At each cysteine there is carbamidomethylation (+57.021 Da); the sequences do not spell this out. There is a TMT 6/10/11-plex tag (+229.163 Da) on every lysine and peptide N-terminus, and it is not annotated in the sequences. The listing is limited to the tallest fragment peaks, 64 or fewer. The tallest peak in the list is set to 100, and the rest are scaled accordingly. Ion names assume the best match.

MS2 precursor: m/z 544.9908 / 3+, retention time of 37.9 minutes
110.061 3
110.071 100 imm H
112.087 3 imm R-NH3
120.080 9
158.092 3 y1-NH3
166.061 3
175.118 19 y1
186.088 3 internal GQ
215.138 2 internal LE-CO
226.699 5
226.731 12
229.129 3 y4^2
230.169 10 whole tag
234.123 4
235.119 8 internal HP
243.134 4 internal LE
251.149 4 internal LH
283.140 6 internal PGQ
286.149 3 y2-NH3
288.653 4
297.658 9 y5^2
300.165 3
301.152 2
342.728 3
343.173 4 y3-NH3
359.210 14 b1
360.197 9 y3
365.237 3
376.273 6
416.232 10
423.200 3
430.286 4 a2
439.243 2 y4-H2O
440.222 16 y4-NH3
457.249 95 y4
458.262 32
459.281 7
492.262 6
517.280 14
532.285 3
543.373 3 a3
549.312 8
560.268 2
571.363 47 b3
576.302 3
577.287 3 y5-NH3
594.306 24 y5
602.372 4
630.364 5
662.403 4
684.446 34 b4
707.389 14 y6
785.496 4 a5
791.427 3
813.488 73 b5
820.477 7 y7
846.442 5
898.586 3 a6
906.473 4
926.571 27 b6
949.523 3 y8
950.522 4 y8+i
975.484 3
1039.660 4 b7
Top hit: EVLLELLHPGQR
Certainty: 0.99
Modifications: only the fixed ones; Chemical formula: C71[13C]4H126N19[15N]O20; Calculated mass: 1631.9562 Da; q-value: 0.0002

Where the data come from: Organism: Arabidopsis thaliana. Cleaved with trypsin. Which instrument and fragmentation? Q Exactive and HCD.